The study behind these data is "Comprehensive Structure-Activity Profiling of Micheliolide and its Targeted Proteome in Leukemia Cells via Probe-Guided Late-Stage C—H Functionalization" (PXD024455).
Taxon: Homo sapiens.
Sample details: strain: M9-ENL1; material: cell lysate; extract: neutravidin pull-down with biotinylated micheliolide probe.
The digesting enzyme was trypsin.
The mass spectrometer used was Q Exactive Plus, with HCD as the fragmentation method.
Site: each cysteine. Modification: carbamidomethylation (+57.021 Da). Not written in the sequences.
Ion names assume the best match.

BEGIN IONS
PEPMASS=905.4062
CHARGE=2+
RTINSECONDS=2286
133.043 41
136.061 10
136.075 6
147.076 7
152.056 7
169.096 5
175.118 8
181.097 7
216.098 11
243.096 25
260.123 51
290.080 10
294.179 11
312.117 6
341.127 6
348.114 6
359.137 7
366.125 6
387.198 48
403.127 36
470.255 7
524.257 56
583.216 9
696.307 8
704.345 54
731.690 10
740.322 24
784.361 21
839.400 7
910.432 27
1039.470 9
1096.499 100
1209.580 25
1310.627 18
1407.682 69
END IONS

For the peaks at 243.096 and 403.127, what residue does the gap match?
The match is cysteine (C) with carbamidomethylation: gap 160.031, residue mass 160.031.

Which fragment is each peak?
175.118 → y(1) +R
387.198 → y(3) +PD
524.257 → y(4) +H
740.322 → y(6) +TD
839.400 → y(7) +V
910.432 → y(8) +A
1039.470 → y(9) +E
1096.499 → y(10) +G
1209.580 → y(11) +L
1310.627 → y(12) +T
1407.682 → y(13) +P
704.345 → y(13)^2+
784.361 → y(14)^2+ +C
243.096 → b(2) +[+42.0106]-AE
403.127 → b(3) +C
583.216 → b(5)-H2O
696.307 → b(6)-H2O
290.080 → internal EC
341.127 → internal CPT-H2O
359.137 → internal CPT
133.043 → imm(C(cam))

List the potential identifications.
[+42.0106]-AECPTLGEAVTDHPDR
ID confidence: 99%

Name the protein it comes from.
T-cell leukemia/lymphoma protein 1A (TCL1A, P56279), residues 2 to 17.

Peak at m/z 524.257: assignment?
At m/z 524.257 the ion is y(4), which denotes the last 4 residues (HPDR), charge 1+.